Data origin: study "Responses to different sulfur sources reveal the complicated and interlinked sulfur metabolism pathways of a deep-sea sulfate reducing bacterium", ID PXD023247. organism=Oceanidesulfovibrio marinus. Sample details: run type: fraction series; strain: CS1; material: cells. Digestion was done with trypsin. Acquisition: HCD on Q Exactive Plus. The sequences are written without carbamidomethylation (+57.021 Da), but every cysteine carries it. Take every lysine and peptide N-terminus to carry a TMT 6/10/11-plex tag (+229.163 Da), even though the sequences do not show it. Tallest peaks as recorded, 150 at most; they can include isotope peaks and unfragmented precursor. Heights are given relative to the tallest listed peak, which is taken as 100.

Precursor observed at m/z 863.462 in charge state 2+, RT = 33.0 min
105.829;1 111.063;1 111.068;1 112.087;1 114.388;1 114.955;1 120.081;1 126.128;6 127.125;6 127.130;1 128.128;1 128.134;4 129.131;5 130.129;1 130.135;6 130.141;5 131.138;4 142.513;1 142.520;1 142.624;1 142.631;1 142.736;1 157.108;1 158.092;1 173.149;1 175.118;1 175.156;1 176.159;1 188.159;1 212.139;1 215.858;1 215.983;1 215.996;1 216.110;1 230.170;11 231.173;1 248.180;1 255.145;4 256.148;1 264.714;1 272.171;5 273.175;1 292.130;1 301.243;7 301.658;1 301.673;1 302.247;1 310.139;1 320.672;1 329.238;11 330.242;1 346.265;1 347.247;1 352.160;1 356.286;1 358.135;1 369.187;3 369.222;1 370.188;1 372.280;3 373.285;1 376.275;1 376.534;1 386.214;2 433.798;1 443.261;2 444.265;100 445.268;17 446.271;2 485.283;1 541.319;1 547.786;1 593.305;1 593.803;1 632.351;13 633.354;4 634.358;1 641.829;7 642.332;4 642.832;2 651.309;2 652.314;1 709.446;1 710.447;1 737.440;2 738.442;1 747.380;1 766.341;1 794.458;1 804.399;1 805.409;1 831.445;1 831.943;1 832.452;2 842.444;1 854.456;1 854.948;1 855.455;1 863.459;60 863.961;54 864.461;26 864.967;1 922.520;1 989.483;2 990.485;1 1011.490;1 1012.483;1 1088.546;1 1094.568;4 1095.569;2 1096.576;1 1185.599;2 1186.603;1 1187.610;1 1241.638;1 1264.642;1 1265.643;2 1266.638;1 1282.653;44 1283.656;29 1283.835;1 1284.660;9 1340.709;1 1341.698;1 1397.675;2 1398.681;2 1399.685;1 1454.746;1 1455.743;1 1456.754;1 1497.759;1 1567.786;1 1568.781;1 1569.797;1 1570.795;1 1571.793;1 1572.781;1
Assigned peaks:
mz,ion
175.12,y1 +R
272.17,y2 +P
386.21,y3 +N
485.28,y4 +V
632.35,y5 +F
747.38,y6 +D
804.40,y7 +G
989.48,y9 +GQ
1088.55,y10 +V
1185.60,y11 +P
593.31,y11++
1282.65,y12 +P
641.83,y12++
1397.68,y13 +D
329.24,b1 +V
444.27,b2 +D
541.32,b3 +P
737.44,b5 +PV
794.46,b6 +G
922.52,b7 +Q
1094.57,b9 +GD
1241.64,b10 +F
1340.71,b11 +V
1454.75,b12 +N
157.11,y1-H2O
158.09,y1-NH3
255.15,y2-NH3
369.19,y3-NH3
1264.64,y12-H2O
301.24,a1
709.45,a5
854.46,p-H2O++
863.46,p++
310.14,DPP internal
358.14,GQGD internal
112.09,immonium R-NH3
120.08,immonium F
230.17,cleaved tag
126.13,reporter
127.13,reporter
127.13,reporter
128.13,reporter
128.13,reporter
129.13,reporter
130.13,reporter
130.14,reporter
130.14,reporter
131.14,reporter
231.17,cleaved tag isotope
256.15,y2-NH3 isotope
273.18,y2 isotope
302.25,a1 isotope
330.24,b1 isotope
370.19,y3-NH3 isotope
445.27,b2 isotope
446.27,b2 2nd isotope
593.80,y11++ isotope
633.35,y5 isotope
634.36,y5 2nd isotope
642.33,y12++ isotope
642.83,y12++ 2nd isotope
710.45,a5 isotope
738.44,b5 isotope
805.41,y7 isotope
863.96,p++ isotope
864.46,p++ 2nd isotope
864.97,p++ 3rd isotope
990.49,y9 isotope
1095.57,b9 isotope
1096.58,b9 2nd isotope
1186.60,y11 isotope
1187.61,y11 2nd isotope
1283.66,y12 isotope
1284.66,y12 2nd isotope
1398.68,y13 isotope
1399.69,y13 2nd isotope
1455.74,b12 isotope
1456.75,b12 2nd isotope
Peptide candidates:
1. VDPPVGQGDFVNPR | 99%
Mods: only the fixed ones; Chemical formula: C74[13C]4H121N20[15N]O23; Explained intensity: 92%; Bond coverage: 13 of 13; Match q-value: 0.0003; Protein: Spore protein YkvP/CgeB glycosyl transferase-like domain-containing protein (DQK91_06600, A0A6P1ZIG8); Protein positions: 256-269; Taxon: Oceanidesulfovibrio marinus; Precursor neutral mass: 1724.909 Da; Stretches of unproven order: none